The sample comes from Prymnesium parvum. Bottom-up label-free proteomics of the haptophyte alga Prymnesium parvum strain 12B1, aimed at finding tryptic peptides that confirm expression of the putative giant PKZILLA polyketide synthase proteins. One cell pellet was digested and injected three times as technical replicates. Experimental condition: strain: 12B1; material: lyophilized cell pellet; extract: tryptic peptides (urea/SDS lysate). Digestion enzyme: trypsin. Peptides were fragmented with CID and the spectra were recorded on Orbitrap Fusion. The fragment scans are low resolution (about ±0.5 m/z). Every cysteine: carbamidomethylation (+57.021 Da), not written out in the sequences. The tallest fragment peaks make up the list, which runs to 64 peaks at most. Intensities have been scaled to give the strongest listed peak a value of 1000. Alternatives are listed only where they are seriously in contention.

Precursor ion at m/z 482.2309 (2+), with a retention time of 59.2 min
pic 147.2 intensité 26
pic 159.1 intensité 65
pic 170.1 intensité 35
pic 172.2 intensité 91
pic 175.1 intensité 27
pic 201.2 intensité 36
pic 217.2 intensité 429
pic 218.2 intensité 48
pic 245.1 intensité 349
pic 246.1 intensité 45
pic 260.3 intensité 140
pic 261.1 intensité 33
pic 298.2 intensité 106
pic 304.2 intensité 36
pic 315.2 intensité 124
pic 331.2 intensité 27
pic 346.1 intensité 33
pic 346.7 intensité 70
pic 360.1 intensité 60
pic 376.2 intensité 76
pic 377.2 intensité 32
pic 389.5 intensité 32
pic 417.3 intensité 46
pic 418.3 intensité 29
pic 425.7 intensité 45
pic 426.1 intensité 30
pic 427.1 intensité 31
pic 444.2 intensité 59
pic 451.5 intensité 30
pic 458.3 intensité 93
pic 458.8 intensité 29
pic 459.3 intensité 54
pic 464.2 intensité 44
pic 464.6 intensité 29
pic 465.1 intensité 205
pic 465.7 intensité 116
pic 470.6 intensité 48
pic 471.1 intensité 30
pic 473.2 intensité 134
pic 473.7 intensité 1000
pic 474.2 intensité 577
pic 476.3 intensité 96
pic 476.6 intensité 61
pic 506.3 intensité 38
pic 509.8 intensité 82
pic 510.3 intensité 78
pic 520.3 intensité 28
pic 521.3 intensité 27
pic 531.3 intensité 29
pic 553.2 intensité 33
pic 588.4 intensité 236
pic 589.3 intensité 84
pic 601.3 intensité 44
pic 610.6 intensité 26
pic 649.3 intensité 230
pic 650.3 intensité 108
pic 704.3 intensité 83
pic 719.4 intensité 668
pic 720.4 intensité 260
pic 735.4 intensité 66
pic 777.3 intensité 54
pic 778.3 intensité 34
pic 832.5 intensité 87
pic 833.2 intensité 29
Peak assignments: 147.2 [y1], 260.3 [y2], 520.3 [y4], 649.3 [y5], 777.3 [y6], 315.2 [b2], 444.2 [b3], 704.3 [b5], 298.2 [b2-NH3], 426.1 [b3-H2O], 427.1 [b3-NH3], 473.7 [precursor-H2O^2+], 650.3 [y5 isotope], 778.3 [y6 isotope]
Candidate: WQEMEIK 99%
Modified residues: none
Calculated mass: 962.4532 Da
Error: -6.1 ppm
Matched intensity: 29%
Backbone bonds with an ion: 5 of 6
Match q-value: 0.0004
Order taken from the database: M4-E5